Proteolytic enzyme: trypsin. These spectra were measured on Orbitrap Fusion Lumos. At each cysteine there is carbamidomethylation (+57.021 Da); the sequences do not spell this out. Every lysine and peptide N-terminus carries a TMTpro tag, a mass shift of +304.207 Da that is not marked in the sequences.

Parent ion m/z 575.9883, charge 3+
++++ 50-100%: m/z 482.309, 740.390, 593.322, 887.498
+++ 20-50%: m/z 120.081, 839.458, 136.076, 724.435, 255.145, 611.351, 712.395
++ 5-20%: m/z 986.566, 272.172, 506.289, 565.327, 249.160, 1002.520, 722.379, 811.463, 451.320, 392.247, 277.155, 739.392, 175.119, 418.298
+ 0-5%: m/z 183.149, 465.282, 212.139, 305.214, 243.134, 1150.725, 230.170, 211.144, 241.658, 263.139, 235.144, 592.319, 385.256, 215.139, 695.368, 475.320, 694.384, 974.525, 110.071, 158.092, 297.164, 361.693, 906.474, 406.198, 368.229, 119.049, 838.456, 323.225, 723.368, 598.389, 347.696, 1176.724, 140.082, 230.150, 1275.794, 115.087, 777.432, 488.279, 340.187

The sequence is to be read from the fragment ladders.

For the precursor at m/z 575.9883 in charge state 3+, the neutral mass is 1724.943 Da.

y ladder (C-terminus first), start = water + proton (19.018):
y1 175.119: +156.101 = R
y2 272.172: +97.053 = P
y3 385.256: +113.084 = L/I
y4 482.309: +97.053 = P
y5 611.351: +129.042 = E
y6 724.435: +113.084 = L/I
y7 887.498: +163.063 = Y
y8 986.566: +99.068 = V
Mass difference, last y ion to MH+: 739.38 = a stretch of undetermined residues

Series: b; read from: N-terminus; start: a proton (1.007):
b1 392.247: +391.240 = S with the terminal +304.21
b2 506.289: +114.042 = N
b3 593.322: +87.033 = S
b4 740.390: +147.068 = F
b5 839.458: +99.068 = V
b6 1002.520: +163.062 = Y

Match: SNSFVYLEPLPR, calculated mass 1724.942 Da. The masses do not tell L from I, so that choice is not read from the ladders.

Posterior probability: 0.99
Fragment ions: 120.081: imm. F, 136.076: imm. Y, 158.092: y1-NH3, 175.119: y1, 183.149: PL-CO internal, 211.144: PL internal, 215.139: LE-CO internal, 235.144: VY-CO internal, 241.658: y4++, 243.134: LE internal, 249.160: YL-CO internal, 255.145: y2-NH3, 263.139: VY internal, 272.172: y2, 277.155: YL internal, 305.214: intact tag, 340.187: LEP internal, 368.229: y3-NH3, 385.256: y3, 392.247: b1, 406.198: YLE internal, 465.282: y4-NH3, 482.309: y4, 488.279: b2-H2O, 506.289: b2, 565.327: a3, 593.322: b3, 611.351: y5, 712.395: a4, 722.379: b4-H2O, 723.368: b4-NH3, 724.435: y6, 740.390: b4, 811.463: a5, 839.458: b5, 887.498: y7, 974.525: a6, 986.566: y8, 1002.520: b6